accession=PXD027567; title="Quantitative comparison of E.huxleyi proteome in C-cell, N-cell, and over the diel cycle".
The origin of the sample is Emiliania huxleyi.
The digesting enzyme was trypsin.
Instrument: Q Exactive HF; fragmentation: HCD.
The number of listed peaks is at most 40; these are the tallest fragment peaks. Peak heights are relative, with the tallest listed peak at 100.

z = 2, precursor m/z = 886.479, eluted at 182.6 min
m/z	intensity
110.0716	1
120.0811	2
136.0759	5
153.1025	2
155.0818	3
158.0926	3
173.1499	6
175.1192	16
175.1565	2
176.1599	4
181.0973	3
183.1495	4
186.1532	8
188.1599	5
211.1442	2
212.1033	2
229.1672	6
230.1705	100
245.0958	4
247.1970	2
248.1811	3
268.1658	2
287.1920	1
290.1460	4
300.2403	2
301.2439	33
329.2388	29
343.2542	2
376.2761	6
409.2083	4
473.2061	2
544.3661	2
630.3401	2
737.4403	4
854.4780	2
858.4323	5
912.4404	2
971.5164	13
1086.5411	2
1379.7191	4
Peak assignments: y_1 = 175.1192 | y_2 = 290.1460 | y_8 = 858.4323 | y_9 = 971.5164 | y_10 = 1086.5411 | b_1 = 329.2388 | y_1-NH3 = 158.0926 | y_13-CH4SO = 1379.7191 | b_5-CH4SO = 737.4403 | a_1 = 301.2439 | parent-CH4SO++ = 854.4780 | int. PLG = 268.1658 | int. PM[+15.9949]ID = 473.2061 | intact tag = 230.1705
Top hit: [+229.1629]-VPM[+15.9949]IDLPLGATEDR 90%
Modifications: a TMT 6/10/11-plex tag on the N-terminus and oxidation on M3; Monoisotopic mass: 1770.9389 Da; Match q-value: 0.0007; Taxon: Emiliania huxleyi; Precursor neutral mass: 1770.943 Da; Order taken from the database: P2-I4, P7-E12